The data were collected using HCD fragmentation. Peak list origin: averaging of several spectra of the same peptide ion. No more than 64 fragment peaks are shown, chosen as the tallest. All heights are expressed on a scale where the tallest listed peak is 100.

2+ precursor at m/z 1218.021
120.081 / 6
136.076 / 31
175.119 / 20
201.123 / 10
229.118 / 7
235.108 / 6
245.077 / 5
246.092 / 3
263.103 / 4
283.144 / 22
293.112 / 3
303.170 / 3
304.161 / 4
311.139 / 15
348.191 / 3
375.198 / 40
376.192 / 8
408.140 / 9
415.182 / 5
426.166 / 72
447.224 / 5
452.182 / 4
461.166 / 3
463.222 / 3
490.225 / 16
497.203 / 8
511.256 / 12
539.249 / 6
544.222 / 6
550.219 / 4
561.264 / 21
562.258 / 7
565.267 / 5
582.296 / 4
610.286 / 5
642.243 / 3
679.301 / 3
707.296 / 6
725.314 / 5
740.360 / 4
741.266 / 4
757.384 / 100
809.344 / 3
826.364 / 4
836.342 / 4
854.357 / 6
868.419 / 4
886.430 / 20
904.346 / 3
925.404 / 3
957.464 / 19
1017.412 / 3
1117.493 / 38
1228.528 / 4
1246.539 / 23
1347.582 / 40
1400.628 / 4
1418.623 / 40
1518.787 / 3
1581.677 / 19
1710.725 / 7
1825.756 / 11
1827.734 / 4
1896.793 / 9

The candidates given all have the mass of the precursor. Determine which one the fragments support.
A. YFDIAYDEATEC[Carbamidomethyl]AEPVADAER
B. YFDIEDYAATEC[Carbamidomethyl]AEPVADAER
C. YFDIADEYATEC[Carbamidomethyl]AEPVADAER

C, YFDIADEYATEC[Carbamidomethyl]AEPVADAER. Matching the b and y ions to the spectrum gives 19 for A, 17 for B and 23 for C.

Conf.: secure
Identified fragments: 175.119 -> y1, 304.161 -> y2, 375.198 -> y3, 490.225 -> y4, 561.264 -> y5, 757.384 -> y7, 886.430 -> y8, 957.464 -> y9, 1117.493 -> y10, 1246.539 -> y11, 1347.582 -> y12, 1418.623 -> y13, 1581.677 -> y14, 1710.725 -> y15, 1825.756 -> y16, 1896.793 -> y17, 311.139 -> b2, 426.166 -> b3, 539.249 -> b4, 610.286 -> b5, 725.314 -> b6, 854.357 -> b7, 1017.412 -> b8, 740.360 -> y7-NH3, 868.419 -> y8-H2O, 1228.528 -> y11-H2O, 836.342 -> b7-H2O, 283.144 -> a2, 511.256 -> a4, 582.296 -> a5, 826.364 -> a7, 201.123 -> DI-CO internal, 229.118 -> DI internal, 235.108 -> YA internal, 245.077 -> DE internal, 263.103 -> FD internal, 293.112 -> EY internal, 376.192 -> FDI internal, 408.140 -> DEY internal, 415.182 -> DIAD internal, 447.224 -> FDIA internal, 120.081 -> Imm-F, 136.076 -> Imm-Y, 562.258 -> y5 13C